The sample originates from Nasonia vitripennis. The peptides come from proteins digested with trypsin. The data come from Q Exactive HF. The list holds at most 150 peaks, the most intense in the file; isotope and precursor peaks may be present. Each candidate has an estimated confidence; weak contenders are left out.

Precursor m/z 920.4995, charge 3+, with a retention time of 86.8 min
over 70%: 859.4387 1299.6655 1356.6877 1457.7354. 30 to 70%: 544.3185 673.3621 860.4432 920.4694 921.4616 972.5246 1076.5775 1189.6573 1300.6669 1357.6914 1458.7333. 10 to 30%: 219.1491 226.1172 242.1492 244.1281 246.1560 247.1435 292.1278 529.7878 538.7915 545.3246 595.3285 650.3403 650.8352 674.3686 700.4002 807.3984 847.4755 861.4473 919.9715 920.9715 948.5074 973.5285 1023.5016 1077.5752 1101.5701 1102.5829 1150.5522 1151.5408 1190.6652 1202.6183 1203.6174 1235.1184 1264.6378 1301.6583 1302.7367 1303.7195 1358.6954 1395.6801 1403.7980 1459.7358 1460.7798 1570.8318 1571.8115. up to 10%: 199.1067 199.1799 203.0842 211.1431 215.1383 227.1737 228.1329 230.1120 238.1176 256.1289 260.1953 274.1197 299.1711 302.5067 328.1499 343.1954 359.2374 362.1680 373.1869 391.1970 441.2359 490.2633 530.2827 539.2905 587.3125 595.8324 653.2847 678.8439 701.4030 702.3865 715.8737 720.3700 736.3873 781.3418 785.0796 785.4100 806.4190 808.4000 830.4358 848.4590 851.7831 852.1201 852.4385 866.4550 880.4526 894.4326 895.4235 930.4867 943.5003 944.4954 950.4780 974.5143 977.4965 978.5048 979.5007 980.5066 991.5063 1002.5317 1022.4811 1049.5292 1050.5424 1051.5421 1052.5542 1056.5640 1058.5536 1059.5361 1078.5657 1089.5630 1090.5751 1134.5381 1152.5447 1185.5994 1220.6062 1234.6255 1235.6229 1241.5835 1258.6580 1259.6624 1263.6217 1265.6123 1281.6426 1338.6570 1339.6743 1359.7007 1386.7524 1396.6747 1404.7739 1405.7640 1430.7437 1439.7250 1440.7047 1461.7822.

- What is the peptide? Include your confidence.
  VFDKPIFTQLLTGPTELWEGQIAR
Confidence: confident, 99%

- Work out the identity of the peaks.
  - 246.16: y2
- 359.24: y3
- 544.32: y5
- 673.36: y6
- 859.44: y7
- 972.52: y8
- 1101.57: y9
- 1202.62: y10
- 1299.67: y11
- 650.34: y11^2
- 1356.69: y12
- 678.84: y12^2
- 1457.74: y13
- 1570.83: y14
- 247.14: b2
- 362.17: b3
- 490.26: b4
- 587.31: b5
- 700.40: b6
- 847.48: b7
- 948.51: b8
- 1076.58: b9
- 538.79: b9^2
- 1189.66: b10
- 595.33: b10^2
- 1302.74: b11
- 1403.80: b12
- 702.39: b12^2
- 1185.60: y10-17
- 1281.64: y11-18
- 1338.66: y12-18
- 1339.67: y12-17
- 1439.73: y13-18
- 1440.70: y13-17
- 720.37: y13-18^2
- 830.44: b7-17
- 1058.55: b9-18
- 1059.54: b9-17
- 529.79: b9-18^2
- 530.28: b9-17^2
- 1386.75: b12-17
- 219.15: a2
- 199.11: PT internal
- 199.18: LL-28 internal
- 211.14: PI internal
- 215.14: LT internal
- 227.17: LL internal
- 230.11: TQ internal
- 238.12: TGP-18 internal
- 242.15: QL internal
- 244.13: DK internal
- 256.13: TGP internal
- 299.17: GQI internal
- 328.15: PTE internal
- 343.20: TQL internal
- 391.20: FDK internal
- 441.24: PTEL internal
- 539.29: b9^2 isotope
- 545.32: y5 isotope
- 595.83: b10^2 isotope
- 674.37: y6 isotope
- 701.40: b6 isotope
- 860.44: y7 isotope
- 861.45: y7 2nd isotope
- 973.53: y8 isotope
- 1077.58: b9 isotope
- 1102.58: y9 isotope
- 1190.67: b10 isotope
- 1203.62: y10 isotope
- 1300.67: y11 isotope
- 1357.69: y12 isotope
- 1358.70: y12 2nd isotope
- 1359.70: y12 3rd isotope
- 1458.73: y13 isotope
- 1459.74: y13 2nd isotope
Another precursor seems to contribute: AMLQMIQQLQSDFER/2 at m/z 919.45, with b2 203.08, y5 653.28, y6 781.34, y7 894.43, y8 1022.48, y9 1150.55, y10 1263.62